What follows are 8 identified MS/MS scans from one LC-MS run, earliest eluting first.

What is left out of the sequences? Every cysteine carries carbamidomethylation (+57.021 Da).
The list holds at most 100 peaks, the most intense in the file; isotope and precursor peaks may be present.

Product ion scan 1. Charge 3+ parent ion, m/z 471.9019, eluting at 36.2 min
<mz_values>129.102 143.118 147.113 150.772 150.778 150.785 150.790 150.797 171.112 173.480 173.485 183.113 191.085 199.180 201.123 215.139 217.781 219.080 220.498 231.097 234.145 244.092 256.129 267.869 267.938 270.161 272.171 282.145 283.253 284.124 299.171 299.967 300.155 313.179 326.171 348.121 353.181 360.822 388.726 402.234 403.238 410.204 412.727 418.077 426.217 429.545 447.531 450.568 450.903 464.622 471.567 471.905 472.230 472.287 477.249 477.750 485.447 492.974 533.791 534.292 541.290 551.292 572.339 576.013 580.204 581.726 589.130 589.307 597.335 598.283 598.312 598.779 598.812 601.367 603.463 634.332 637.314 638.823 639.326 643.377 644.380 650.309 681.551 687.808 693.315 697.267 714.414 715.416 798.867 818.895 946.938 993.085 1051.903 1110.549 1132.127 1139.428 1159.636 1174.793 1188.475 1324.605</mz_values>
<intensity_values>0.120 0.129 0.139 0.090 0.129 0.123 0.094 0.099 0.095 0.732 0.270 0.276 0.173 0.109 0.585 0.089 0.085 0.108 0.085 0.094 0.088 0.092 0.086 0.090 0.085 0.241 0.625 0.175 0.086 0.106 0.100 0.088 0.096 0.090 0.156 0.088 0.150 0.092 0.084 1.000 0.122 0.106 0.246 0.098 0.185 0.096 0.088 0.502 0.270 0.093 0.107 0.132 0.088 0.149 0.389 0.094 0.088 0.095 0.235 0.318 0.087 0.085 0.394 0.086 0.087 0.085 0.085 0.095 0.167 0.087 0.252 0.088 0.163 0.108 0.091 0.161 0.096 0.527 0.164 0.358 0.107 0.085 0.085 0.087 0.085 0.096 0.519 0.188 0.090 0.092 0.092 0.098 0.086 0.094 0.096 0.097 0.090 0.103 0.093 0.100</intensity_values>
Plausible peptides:
  M[+15.9949]AEIEGLDAHRR 90%
Residues whose order the peaks leave open: M1-A2, G6-D8, A9-R12
Fragment assignments: prec-CH4SO^3+ 450.568, y8^2+ 477.249, prec-CH4SO^3+ isotope 450.903, y10^2+ 598.312, y7^2+ 412.727, y4^2+ 270.161, y9^2+ 533.791, a2 191.085, y10^2+ isotope 598.812, prec^3+ 471.905, b2 219.080, b3-CH4SO 284.124, y5-NH3 637.314, y10-H2O^2+ 589.307, y8^2+ isotope 477.750, b3 348.121
Apparently also in the isolation window: EVAAGIPASK/2 at m/z 471.77, with y1 147.113, y2 234.145, b3 300.155, y4 402.234, y6 572.339, y7 643.377, y8 714.414

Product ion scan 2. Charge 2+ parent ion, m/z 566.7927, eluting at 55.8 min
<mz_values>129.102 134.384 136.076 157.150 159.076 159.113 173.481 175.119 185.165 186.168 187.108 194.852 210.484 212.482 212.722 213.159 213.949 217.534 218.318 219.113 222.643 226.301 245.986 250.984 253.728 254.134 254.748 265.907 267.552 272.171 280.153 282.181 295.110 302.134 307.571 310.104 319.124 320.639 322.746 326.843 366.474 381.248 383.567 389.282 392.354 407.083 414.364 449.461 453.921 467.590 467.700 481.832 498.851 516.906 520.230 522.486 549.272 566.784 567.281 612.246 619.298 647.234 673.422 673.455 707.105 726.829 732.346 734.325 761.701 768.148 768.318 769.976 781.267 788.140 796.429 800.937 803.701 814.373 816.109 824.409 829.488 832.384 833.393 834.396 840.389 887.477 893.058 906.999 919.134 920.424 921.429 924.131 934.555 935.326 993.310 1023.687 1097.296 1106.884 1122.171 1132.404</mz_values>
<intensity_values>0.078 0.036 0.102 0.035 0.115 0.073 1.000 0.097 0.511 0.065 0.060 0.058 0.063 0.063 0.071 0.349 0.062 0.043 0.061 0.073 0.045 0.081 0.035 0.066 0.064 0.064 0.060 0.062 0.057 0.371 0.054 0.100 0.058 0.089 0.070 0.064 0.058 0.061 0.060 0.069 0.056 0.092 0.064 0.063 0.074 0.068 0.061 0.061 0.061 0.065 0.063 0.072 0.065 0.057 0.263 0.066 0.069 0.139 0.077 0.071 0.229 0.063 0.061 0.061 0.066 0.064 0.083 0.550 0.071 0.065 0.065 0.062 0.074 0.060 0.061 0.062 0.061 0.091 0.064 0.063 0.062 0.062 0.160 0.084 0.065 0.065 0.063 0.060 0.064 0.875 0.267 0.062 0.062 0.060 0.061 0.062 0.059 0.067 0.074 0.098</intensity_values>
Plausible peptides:
  VLSVDVANCR 99%
Residues whose order the peaks leave open: V1-L2, A7-C9
Fragment assignments: y8 920.424, y6 734.325, a2 185.165, b2 213.159, y8 isotope 921.429, y4 520.230, y5 619.298, y7 833.393, b3-H2O 282.181, y1 175.119, b4-H2O 381.248, SVD internal 302.134, y7 isotope 834.396, a2 isotope 186.168

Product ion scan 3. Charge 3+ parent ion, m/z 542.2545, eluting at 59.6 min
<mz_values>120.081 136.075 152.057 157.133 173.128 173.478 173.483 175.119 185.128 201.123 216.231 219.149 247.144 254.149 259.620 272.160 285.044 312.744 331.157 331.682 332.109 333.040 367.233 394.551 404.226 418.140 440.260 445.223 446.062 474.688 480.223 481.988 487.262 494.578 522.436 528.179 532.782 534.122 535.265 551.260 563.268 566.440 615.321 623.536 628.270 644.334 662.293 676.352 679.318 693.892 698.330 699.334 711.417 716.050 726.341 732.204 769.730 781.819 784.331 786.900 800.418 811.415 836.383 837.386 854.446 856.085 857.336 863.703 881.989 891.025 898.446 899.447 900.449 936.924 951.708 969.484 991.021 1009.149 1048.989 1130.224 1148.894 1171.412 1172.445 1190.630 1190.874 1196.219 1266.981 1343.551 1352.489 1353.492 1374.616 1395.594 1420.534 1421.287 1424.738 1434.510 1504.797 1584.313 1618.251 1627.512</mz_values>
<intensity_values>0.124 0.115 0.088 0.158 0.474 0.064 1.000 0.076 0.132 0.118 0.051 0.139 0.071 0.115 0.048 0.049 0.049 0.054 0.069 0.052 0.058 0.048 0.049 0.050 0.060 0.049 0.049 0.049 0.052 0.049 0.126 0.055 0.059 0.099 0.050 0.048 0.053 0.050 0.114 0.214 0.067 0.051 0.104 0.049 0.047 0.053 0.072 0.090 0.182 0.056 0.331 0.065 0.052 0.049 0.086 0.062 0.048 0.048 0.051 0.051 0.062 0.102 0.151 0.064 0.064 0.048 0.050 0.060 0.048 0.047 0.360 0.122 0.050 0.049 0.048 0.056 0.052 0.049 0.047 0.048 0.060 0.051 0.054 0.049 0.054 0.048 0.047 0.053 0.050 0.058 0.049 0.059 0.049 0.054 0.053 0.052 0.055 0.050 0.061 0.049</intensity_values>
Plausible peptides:
  SLTDDAETLQASM[+15.9949]AR 90%
Residues whose order the peaks leave open: S1-L2, D4-L9, S12-A14
Fragment assignments: a2 173.128, y5 551.260, y6 679.318, y4 480.223, b2 201.123, y6-CH4SO 615.321, y1 175.119, y12^2+ 662.293, y6-H2O^2+ 331.157, y5-CH4SO 487.262

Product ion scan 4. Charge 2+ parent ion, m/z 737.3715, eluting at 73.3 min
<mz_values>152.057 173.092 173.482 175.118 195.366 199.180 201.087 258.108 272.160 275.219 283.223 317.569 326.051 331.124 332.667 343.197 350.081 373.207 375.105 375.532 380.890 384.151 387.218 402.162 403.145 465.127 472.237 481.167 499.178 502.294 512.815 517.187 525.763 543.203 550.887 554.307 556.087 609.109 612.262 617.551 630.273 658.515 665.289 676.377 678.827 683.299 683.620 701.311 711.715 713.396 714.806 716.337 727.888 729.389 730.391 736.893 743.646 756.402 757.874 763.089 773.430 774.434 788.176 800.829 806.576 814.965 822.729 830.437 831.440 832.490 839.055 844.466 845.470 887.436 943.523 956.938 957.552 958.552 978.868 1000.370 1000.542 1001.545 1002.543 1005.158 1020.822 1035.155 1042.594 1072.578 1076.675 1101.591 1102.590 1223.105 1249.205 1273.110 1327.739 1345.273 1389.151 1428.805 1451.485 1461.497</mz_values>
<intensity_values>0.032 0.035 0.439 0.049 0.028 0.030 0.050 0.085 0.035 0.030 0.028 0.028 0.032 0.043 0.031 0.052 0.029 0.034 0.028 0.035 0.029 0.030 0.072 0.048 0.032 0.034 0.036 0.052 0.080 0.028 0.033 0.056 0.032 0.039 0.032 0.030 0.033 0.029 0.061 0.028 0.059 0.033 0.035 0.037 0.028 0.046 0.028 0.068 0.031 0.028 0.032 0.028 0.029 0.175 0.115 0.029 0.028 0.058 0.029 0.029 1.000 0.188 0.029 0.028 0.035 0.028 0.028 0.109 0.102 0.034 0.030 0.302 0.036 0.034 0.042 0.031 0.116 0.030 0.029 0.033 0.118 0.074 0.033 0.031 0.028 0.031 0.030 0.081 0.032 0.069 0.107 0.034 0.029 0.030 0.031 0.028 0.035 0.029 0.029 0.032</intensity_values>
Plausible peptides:
  GGTDADLAPPAGYLR 99%
Residues whose order the peaks leave open: G1-D4, P10-L14
Fragment assignments: y7 773.430, y8 844.466, y7 isotope 774.434, y9 957.552, y10 1072.578, b6-H2O 499.178, y7^2+ 387.218, b8 701.311, b7-H2O 612.262, b7 630.273, y7-NH3 756.402, b6 517.187, y1 175.118, b5 402.162, b8-H2O 683.299, b4 331.124, y6 676.377, y8 isotope 845.470, TDAD internal 403.145, b5-H2O 384.151, y9 isotope 958.552

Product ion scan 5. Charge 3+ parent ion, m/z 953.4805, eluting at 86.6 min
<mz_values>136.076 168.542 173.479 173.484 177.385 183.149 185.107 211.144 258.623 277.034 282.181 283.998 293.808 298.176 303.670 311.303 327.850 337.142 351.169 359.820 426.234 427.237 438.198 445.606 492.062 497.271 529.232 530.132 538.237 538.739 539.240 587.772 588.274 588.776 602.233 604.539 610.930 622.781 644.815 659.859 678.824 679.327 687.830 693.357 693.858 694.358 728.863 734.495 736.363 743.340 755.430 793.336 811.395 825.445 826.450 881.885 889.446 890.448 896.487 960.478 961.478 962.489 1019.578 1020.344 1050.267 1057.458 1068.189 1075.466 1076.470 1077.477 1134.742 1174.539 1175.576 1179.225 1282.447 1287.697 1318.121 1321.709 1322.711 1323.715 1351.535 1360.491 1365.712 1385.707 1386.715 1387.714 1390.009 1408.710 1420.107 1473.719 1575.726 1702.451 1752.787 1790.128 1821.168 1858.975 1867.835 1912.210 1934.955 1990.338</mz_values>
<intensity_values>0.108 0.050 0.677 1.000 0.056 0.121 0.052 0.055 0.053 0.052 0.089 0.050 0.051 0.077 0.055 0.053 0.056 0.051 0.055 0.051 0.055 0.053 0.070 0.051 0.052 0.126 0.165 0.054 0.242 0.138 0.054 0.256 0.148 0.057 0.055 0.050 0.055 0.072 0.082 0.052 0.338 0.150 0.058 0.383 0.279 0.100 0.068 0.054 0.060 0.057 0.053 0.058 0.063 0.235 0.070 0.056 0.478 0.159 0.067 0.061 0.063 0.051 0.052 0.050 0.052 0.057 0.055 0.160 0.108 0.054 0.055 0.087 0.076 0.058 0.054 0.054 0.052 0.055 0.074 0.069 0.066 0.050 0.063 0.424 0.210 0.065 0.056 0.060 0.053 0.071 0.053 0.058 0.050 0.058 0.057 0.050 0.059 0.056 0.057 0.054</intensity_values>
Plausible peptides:
  EAYGEKDPNAVISVPISQAPAGLEAGM[+15.9949]K 90%
Residues whose order the peaks leave open: E1-D7, P8-A10, I12-S13, P15-I16, S17-Q18, P20-A25, G26-K28
Fragment assignments: y9 889.446, y14 1385.707, y14^2+ 693.357, b13-H2O^2+ 678.824, y14^2+ isotope 693.858, b11^2+ 587.772, b10^2+ 538.237, y9-CH4SO 825.445, y14 isotope 1386.715, b10-H2O^2+ 529.232, b10 1075.466, y9 isotope 890.448, b13-H2O^2+ isotope 679.327, b11^2+ isotope 588.274, b10^2+ isotope 538.739, PISQA internal 497.271, b10 isotope 1076.470, Imm-Y 136.076, y14^2+ 2nd isotope 694.358, b11 1174.539, PIS internal 298.176, y12 1175.576, y14-CH4SO isotope 1322.711, b14 1473.719, y9-CH4SO isotope 826.450, y14-CH4SO 2nd isotope 1323.715, y10-CH4SO 896.487, y14 2nd isotope 1387.714, y10 isotope 961.478, y10 960.478, b13^2+ 687.830, b7 793.336, b10-H2O 1057.458, b11^2+ 2nd isotope 588.776, y3 351.169, y14-CH4SO 1321.709, PISQ internal 426.234, b10^2+ 2nd isotope 539.240, b10 2nd isotope 1077.477, y10 2nd isotope 962.489

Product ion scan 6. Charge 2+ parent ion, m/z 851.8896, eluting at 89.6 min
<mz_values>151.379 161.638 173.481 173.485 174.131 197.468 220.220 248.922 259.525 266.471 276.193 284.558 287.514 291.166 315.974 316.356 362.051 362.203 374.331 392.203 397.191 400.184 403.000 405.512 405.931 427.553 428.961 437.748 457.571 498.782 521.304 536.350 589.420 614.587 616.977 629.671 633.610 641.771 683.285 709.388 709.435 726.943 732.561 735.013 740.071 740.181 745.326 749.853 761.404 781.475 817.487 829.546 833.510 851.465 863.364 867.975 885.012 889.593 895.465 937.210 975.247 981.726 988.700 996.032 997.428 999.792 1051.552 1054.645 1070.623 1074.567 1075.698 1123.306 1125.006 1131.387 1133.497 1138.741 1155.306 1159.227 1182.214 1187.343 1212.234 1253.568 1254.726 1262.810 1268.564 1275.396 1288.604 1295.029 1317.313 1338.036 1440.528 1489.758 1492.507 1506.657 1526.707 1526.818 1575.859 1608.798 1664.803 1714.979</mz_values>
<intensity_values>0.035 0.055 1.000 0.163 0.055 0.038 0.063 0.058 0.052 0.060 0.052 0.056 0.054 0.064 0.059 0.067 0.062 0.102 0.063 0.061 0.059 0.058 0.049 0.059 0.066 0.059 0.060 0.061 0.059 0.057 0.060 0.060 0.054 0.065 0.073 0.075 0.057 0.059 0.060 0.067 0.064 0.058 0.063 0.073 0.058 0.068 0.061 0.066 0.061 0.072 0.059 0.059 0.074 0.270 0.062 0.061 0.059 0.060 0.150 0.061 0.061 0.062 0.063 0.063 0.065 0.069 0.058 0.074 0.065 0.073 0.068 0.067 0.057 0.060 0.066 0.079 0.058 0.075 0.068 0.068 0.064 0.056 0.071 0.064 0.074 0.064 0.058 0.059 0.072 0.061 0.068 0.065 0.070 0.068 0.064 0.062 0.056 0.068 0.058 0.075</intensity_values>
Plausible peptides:
  GEQTDNYWTFVAGSK 90%
Residues whose order the peaks leave open: G1-Y7, T9-V11, G13-K15
Fragment assignments: y8 895.465, y4 362.203, y7 709.388, y13-H2O^2+ 749.853, y3 291.166

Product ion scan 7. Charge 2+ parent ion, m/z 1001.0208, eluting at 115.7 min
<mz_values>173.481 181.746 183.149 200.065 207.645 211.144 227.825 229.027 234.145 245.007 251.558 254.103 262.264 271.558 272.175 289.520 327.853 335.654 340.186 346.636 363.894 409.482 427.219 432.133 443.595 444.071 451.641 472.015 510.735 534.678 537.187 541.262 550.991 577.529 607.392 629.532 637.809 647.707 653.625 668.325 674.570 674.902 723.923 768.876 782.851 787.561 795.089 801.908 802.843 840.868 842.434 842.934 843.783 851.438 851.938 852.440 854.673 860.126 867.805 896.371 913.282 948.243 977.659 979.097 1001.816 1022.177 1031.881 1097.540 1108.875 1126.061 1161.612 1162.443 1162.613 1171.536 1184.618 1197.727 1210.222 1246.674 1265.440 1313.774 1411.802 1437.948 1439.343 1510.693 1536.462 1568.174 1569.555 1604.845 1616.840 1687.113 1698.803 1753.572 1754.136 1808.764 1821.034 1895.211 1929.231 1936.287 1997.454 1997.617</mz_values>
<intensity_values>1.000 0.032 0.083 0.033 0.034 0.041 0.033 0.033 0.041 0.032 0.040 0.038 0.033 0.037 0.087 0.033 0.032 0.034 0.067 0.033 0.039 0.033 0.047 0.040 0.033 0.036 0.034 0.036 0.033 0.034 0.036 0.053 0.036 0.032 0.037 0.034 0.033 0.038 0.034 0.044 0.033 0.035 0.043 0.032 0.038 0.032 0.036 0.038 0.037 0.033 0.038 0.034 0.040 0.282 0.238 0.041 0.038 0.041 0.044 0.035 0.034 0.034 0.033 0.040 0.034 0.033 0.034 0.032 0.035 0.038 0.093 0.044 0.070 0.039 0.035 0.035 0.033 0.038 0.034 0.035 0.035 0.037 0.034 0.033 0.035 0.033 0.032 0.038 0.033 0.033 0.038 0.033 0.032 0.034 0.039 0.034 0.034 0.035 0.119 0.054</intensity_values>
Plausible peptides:
  WIPLESNPDVLNEFISK 90%
Residues whose order the peaks leave open: W1-I2, L4-N7, P8-I15, S16-K17
Fragment assignments: y15^2+ 851.438, y15^2+ isotope 851.938, y10 1161.612, a2 272.175, y10 isotope 1162.613, y2 234.145, y15^2+ 2nd isotope 852.440, y14 1604.845, y15-H2O^2+ 842.434, y15-H2O^2+ isotope 842.934

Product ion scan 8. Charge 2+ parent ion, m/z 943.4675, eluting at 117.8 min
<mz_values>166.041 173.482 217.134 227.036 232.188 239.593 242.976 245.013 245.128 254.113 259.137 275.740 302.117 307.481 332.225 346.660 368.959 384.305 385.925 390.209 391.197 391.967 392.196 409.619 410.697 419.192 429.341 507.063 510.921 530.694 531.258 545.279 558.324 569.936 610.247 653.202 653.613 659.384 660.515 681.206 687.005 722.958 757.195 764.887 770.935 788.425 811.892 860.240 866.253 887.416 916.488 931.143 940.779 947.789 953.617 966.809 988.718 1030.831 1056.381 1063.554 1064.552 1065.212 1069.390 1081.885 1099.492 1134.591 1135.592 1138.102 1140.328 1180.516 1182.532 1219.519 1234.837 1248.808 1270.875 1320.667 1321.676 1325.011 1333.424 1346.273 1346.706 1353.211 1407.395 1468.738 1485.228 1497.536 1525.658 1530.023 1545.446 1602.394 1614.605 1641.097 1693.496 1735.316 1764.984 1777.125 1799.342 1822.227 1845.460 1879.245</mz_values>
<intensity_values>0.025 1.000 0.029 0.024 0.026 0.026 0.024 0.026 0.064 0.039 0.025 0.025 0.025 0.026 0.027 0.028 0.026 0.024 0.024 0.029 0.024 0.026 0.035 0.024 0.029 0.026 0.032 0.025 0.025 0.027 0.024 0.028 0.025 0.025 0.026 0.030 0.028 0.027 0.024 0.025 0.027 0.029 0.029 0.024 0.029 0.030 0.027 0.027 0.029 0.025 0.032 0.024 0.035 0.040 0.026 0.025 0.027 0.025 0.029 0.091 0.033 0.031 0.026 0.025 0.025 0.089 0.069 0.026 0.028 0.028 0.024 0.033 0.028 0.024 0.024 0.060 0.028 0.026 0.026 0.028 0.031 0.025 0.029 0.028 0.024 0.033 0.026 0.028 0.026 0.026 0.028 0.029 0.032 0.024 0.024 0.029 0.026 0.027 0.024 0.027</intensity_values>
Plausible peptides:
  SSPFFWAFQEGLVQSR 90%
Residues whose order the peaks leave open: S1-F4, G11-V13, Q14-R16
Fragment assignments: y9 1063.554, y10 1134.591, y10 isotope 1135.592, y11 1320.667, b3-H2O 254.113, y9 isotope 1064.552, y8 916.488, y7 788.425, y3 390.209, y11 isotope 1321.676, y6 659.384, b4 419.192, a4 391.197

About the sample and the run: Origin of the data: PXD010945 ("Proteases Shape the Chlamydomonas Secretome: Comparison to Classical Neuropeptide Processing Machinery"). Biological source: Chlamydomonas reinhardtii. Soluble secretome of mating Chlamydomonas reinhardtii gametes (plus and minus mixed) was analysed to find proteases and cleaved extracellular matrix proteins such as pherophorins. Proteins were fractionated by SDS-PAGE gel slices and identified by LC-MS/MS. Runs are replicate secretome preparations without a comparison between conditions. Sample details: material: soluble secretome of mating gametes; extract: SDS-PAGE gel slice, tryptic digest. Cleavage enzyme: trypsin. The instrument was Orbitrap Fusion, and the fragmentation method was HCD.